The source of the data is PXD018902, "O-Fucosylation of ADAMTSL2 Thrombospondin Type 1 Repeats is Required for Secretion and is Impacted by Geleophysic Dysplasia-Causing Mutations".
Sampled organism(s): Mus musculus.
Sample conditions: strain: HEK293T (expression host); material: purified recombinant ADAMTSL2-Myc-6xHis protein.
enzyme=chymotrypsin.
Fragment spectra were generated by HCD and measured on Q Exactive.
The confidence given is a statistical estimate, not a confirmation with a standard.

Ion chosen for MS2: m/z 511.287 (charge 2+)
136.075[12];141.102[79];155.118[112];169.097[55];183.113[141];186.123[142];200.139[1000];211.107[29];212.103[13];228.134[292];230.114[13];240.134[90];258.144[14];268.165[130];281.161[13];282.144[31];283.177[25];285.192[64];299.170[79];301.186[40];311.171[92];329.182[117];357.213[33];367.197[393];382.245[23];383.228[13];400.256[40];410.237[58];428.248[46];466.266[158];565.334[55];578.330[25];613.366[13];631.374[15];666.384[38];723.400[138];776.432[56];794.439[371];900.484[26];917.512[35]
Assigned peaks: 367.197: y2 +K[+57.0215]Y; 466.266: y3 +V; 565.334: y4 +V; 666.384: y5 +T; 723.400: y6 +G; 794.439: y7 +A; 228.134: b2 +NI; 299.170: b3 +A; 776.432: y7-H2O; 211.107: b2-NH3; 281.161: b3-H2O; 282.144: b3-NH3; 200.139: a2; 212.103: internal-AGT-H2O; 230.114: internal-AGT; 240.134: internal-GTV-H2O; 258.144: internal-GTV; 285.192: internal-VK[+57.0215]; 329.182: internal-AGTV; 357.213: internal-GTVV; 136.075: Y immonium
Plausible peptides:
- NIAGTVVK[+57.0215]Y [leaning, 75%]
- something unlisted [doubtful, 25%]
Measured neutral mass: 1020.559 Da